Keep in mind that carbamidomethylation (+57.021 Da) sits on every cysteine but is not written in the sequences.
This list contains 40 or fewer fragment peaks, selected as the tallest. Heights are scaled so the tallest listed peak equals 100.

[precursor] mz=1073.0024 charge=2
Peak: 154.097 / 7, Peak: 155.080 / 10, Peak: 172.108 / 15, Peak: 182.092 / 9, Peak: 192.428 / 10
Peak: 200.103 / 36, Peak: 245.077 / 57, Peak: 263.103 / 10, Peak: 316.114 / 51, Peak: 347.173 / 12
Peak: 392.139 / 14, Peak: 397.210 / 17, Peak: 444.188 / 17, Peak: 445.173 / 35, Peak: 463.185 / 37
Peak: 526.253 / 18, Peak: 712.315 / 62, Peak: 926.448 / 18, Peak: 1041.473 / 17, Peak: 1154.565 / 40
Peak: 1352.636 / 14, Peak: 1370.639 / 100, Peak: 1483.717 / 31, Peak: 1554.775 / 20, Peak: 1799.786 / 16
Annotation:
172.108	a2+
182.092	b2-H2O+
200.103	b2+
245.077	int. DE
263.103	int. FD
316.114	int. DEA
347.173	b3+
397.210	y3+
444.188	b4-H2O+
445.173	b4-NH3+
463.185	int. AFDE
526.253	y4+
712.315	y6+
926.448	y8+
1041.473	y9+
1154.565	y10+
1352.636	y12-H2O+
1370.639	y12+
1483.717	y13+
1554.775	y14+
Best candidate: QAFDEAISELDTLGEESYK (prob. 99%)
Modifications: none; Chemical formula: C93H141N21O37; Calculated mass: 2143.9797 Da; Explained intensity: 92%; Backbone bonds with an ion: 11 of 18; Measured neutral mass: 2143.990 Da; Residues whose order the peaks leave open: Q1-A2, D4-E5, S8-E9, T12-L13, G14-E15, S17-K19

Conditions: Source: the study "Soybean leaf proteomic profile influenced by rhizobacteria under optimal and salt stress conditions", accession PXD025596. In terms of species, the sample is from Glycine max. Experimental condition: material: leaf; setting: growth chamber, vermiculite; time: 28 days after planting. Proteins were cut into peptides with trypsin. Measurements were performed with Q Exactive HF as the instrument.